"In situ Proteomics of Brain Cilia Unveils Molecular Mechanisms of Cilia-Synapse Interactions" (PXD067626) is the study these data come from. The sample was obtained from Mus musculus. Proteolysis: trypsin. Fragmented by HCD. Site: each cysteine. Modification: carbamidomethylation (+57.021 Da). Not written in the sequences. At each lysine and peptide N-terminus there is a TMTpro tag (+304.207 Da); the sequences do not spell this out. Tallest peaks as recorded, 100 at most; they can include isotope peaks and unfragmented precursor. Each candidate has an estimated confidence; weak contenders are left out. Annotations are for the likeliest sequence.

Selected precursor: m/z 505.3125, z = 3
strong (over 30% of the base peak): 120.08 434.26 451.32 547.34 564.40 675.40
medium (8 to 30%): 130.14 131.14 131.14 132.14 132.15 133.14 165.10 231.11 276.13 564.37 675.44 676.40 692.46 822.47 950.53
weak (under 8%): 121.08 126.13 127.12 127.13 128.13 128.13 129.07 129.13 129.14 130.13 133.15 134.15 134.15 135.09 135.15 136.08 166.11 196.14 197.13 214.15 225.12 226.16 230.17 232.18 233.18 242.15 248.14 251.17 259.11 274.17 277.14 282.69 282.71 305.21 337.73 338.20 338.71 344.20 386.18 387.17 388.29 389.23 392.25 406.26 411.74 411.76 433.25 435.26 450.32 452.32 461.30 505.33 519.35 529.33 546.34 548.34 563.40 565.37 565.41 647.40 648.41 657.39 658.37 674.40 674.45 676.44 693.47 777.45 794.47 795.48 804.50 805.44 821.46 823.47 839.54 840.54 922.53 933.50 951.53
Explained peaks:
120.08: imm(F)
121.08: imm(F) 13C
126.13: reporter ion
127.12: reporter ion
127.13: reporter ion
128.13: reporter ion
128.13: reporter ion
129.07: int. GA
129.13: reporter ion
129.14: reporter ion
130.13: reporter ion
130.14: reporter ion
131.14: reporter ion
131.14: reporter ion
132.14: reporter ion
132.15: reporter ion
133.14: reporter ion
133.15: reporter ion
134.15: reporter ion
134.15: reporter ion
135.15: reporter ion
214.15: int. QL-28
226.16: y1(2+)
242.15: int. QL
248.14: int. FQ-28
276.13: int. FQ
277.14: int. FQ 13C
282.71: y2(2+)
305.21: whole tag
406.26: a1
411.76: y4-17(2+)
434.26: b1
435.26: b1 13C
451.32: y1
452.32: y1 13C
519.35: a2
529.33: b2-18
547.34: b2
548.34: b2 13C
564.40: y2
565.41: y2 13C
647.40: a4
648.41: a4 13C
657.39: b4-18
674.45: y3-18
675.40: b4
675.44: y3-17
676.40: b4 13C
676.44: y3-17 13C
692.46: y3
693.47: y3 13C
794.47: a5
795.48: a5 13C
822.47: b5
823.47: b5 13C
839.54: y4
840.54: y4 13C
922.53: a6
933.50: b6-17
950.53: b6
951.53: b6 13C
Best match: ELGAFQLK - moderate, 75%
Neutral mass: 1512.916 Da